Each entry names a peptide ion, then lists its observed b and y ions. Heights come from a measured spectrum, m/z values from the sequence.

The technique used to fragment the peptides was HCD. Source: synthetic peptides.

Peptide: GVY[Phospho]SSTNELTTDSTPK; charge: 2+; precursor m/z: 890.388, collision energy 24
147.113 = 20 [y1+]
157.097 = 80 [b2+]
244.166 = 640 [y2+]
345.213 = 160 [y3+]
400.127 = 1000 [b3+]
432.245 = 250 [y4+]
487.159 = 510 [b4+]
547.272 = 250 [y5+]
574.191 = 140 [b5+]
647.312 = 20 [y12++]
648.320 = 500 [y6+]
675.239 = 140 [b6+]
690.828 = 20 [y13++]
749.368 = 960 [y7+]
789.281 = 140 [b7+]
812.343 = 560 [y14++]
861.877 = 50 [y15++]
862.452 = 780 [y8+]
918.324 = 270 [b8+]
991.494 = 510 [y9+]
1031.408 = 230 [b9+]
1105.537 = 590 [y10+]
1132.456 = 110 [b10+]
1206.585 = 510 [y11+]
1233.504 = 50 [b11+]
1293.617 = 530 [y12+]
1348.530 = 80 [b12+]
1380.649 = 690 [y13+]
1435.562 = 20 [b13+]
1536.610 = 90 [b14+]
1623.679 = 110 [y14+]

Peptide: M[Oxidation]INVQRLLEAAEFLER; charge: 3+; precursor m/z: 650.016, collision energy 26
175.119 = 30 [y1+]
261.127 = 150 [b2+]
304.162 = 50 [y2+]
375.170 = 80 [b3+]
379.703 = 120 [b6++]
382.701 = 10 [y6++]
417.246 = 70 [y3+]
436.245 = 230 [b7++]
474.238 = 50 [b4+]
492.787 = 90 [b8++]
557.308 = 260 [b9++]
564.314 = 180 [y4+]
592.826 = 180 [b10++]
602.297 = 10 [b5+]
628.345 = 60 [b11++]
673.875 = 90 [y11++]
692.866 = 40 [b12++]
693.357 = 270 [y5+]
737.904 = 200 [y12++]
758.398 = 30 [b6+]
764.394 = 250 [y6+]
766.401 = 20 [b13++]
787.438 = 200 [y13++]
835.431 = 320 [y7+]
844.460 = 1000 [y14++]
871.482 = 90 [b7+]
901.002 = 100 [y15++]
964.473 = 290 [y8+]
984.566 = 60 [b8+]
1077.557 = 50 [y9+]
1113.609 = 40 [b9+]
1184.646 = 10 [b10+]

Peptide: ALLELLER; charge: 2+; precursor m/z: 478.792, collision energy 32
175.119 = 140 [y1+]
185.128 = 330 [b2+]
298.213 = 60 [b3+]
304.162 = 70 [y2+]
386.732 = 20 [y6++]
417.246 = 210 [y3+]
427.255 = 30 [b4+]
530.330 = 540 [y4+]
659.372 = 740 [y5+]
772.456 = 1000 [y6+]
885.540 = 30 [y7+]

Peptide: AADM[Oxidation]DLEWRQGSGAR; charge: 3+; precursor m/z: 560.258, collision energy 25
143.081 = 170 [b2+]
258.108 = 100 [b3+]
366.199 = 70 [y7++]
405.144 = 40 [b4+]
447.231 = 30 [y5+]
459.239 = 260 [y8++]
520.171 = 40 [b5+]
523.760 = 290 [y9++]
552.743 = 20 [b9++]
575.290 = 50 [y6+]
580.302 = 220 [y10++]
633.255 = 20 [b6+]
637.815 = 420 [y11++]
711.333 = 300 [y12++]
762.297 = 30 [b7+]
768.847 = 1000 [y13++]
804.365 = 130 [y14++]

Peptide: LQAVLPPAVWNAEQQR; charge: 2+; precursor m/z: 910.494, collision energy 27
242.150 = 110 [b2+]
313.187 = 170 [b3+]
412.255 = 240 [b4+]
431.236 = 20 [y3+]
525.340 = 120 [b5+]
560.279 = 30 [y4+]
622.392 = 10 [b6+]
631.316 = 10 [y5+]
648.328 = 620 [y11++]
704.870 = 30 [y12++]
745.359 = 20 [y6+]
931.438 = 50 [y7+]
1030.506 = 30 [y8+]
1101.544 = 40 [y9+]
1198.596 = 80 [y10+]
1295.649 = 1000 [y11+]
1408.733 = 140 [y12+]
1507.802 = 20 [y13+]
1578.839 = 40 [y14+]

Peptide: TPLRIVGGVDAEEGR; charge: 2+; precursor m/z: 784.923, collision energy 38
175.119 = 270 [y1+]
199.108 = 90 [b2+]
232.140 = 620 [y2+]
312.192 = 60 [b3+]
361.183 = 400 [y3+]
468.293 = 160 [b4+]
490.226 = 40 [y4+]
504.795 = 100 [b10++]
561.263 = 1000 [y5+]
581.377 = 40 [b5+]
629.331 = 70 [y12++]
676.290 = 70 [y6+]
680.445 = 70 [b6+]
685.873 = 40 [y13++]
734.399 = 110 [y14++]
737.467 = 30 [b7+]
775.358 = 30 [y7+]
794.488 = 30 [b8+]
832.380 = 80 [y8+]
889.401 = 460 [y9+]
893.557 = 70 [b9+]
988.469 = 450 [y10+]
1008.584 = 450 [b10+]
1079.621 = 70 [b11+]
1101.553 = 380 [y11+]
1208.663 = 110 [b12+]
1337.706 = 100 [b13+]
1394.727 = 20 [b14+]

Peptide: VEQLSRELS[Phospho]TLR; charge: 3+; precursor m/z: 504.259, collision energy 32
175.119 = 630 [y1+]
229.118 = 1000 [b2+]
288.203 = 80 [y2+]
357.177 = 280 [b3+]
389.251 = 200 [y3+]
477.742 = 50 [y7++]
521.258 = 310 [y8++]
556.249 = 90 [y4+]
577.800 = 350 [y9++]
641.829 = 410 [y10++]
706.351 = 340 [y11++]

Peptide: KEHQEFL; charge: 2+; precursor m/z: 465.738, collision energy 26
132.102 = 300 [y1+]
258.145 = 30 [b2+]
262.135 = 20 [b4++]
279.170 = 380 [y2+]
326.656 = 330 [b5++]
395.204 = 160 [b3+]
400.190 = 1000 [b6++]
408.213 = 20 [y3+]
523.262 = 120 [b4+]
536.271 = 50 [y4+]
652.305 = 540 [b5+]
673.330 = 60 [y5+]
799.373 = 360 [b6+]
802.373 = 30 [y6+]

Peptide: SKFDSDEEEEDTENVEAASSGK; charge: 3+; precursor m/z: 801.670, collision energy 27
147.113 = 20 [y1+]
204.134 = 60 [y2+]
216.134 = 150 [b2+]
291.166 = 130 [y3+]
363.203 = 30 [b3+]
374.695 = 10 [y8++]
378.198 = 250 [y4+]
449.235 = 210 [y5+]
478.230 = 90 [b4+]
496.238 = 10 [y10++]
520.273 = 360 [y6+]
534.212 = 30 [b9++]
546.762 = 20 [y11++]
565.262 = 40 [b5+]
598.733 = 40 [b10++]
649.315 = 1000 [y7+]
656.247 = 60 [b11++]
680.289 = 80 [b6+]
706.770 = 150 [b12++]
748.384 = 290 [y8+]
771.292 = 50 [b13++]
809.331 = 120 [b7+]
828.313 = 120 [b14++]
862.427 = 490 [y9+]
877.847 = 140 [b15++]
938.374 = 190 [b8+]
942.369 = 30 [b16++]
977.887 = 10 [b17++]
991.469 = 200 [y10+]
1067.416 = 170 [b9+]
1092.517 = 90 [y11+]
1196.459 = 140 [b10+]
1207.544 = 100 [y12+]
1311.486 = 130 [b11+]
1336.586 = 30 [y13+]
1412.534 = 60 [b12+]
1465.629 = 10 [y14+]
1541.576 = 60 [b13+]
1655.619 = 30 [b14+]

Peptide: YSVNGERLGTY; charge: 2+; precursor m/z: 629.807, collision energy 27
182.081 = 150 [y1+]
251.103 = 350 [b2+]
283.129 = 80 [y2+]
340.150 = 20 [y3+]
350.171 = 10 [b3+]
453.234 = 20 [y4+]
455.225 = 20 [y8++]
464.214 = 30 [b4+]
504.759 = 40 [y9++]
539.270 = 30 [b10++]
548.275 = 10 [y10++]
609.336 = 90 [y5+]
738.378 = 90 [y6+]
795.400 = 490 [y7+]
806.379 = 60 [b7+]
909.442 = 1000 [y8+]
919.463 = 40 [b8+]
976.485 = 70 [b9+]
1008.511 = 430 [y9+]
1077.532 = 100 [b10+]
1095.543 = 340 [y10+]

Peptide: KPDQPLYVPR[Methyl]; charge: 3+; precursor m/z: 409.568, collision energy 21
189.135 = 20 [y1+]
193.132 = 20 [y3++]
235.124 = 20 [b4++]
274.663 = 30 [y4++]
283.650 = 200 [b5++]
286.187 = 260 [y2+]
340.192 = 50 [b6++]
379.732 = 50 [y6++]
385.256 = 190 [y3+]
421.724 = 30 [b7++]
469.241 = 640 [b4+]
471.258 = 10 [b8++]
548.319 = 1000 [y4+]
566.293 = 130 [b5+]
661.403 = 30 [y5+]
679.377 = 140 [b6+]
842.441 = 80 [b7+]